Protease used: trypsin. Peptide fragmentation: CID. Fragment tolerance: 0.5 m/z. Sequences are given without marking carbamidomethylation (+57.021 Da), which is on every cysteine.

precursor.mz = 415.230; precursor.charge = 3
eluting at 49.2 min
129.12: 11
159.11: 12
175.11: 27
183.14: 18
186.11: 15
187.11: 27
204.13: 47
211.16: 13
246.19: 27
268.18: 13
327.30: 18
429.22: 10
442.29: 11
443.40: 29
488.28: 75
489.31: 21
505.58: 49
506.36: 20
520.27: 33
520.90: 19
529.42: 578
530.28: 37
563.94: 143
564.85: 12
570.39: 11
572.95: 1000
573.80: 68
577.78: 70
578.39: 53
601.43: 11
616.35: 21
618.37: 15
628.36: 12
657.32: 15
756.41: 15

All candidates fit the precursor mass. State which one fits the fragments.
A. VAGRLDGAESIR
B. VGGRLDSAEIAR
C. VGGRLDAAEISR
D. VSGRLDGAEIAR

Option D. Matched ions (b and y): 2 for A, 7 for B, 3 for C and 10 for D.

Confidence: 0.99
Fragment matches:
- 175.11: y(1)
- 187.11: b(2)
- 246.19: y(2)
- 443.40: b(9) 2+
- 488.28: y(4)
- 489.31: y(4) iso1
- 520.27: y(10)-H2O 2+
- 529.42: y(10) 2+
- 563.94: y(11)-H2O 2+
- 572.95: y(11) 2+
- 616.35: y(6)
- 628.36: b(6)
- 756.41: b(8)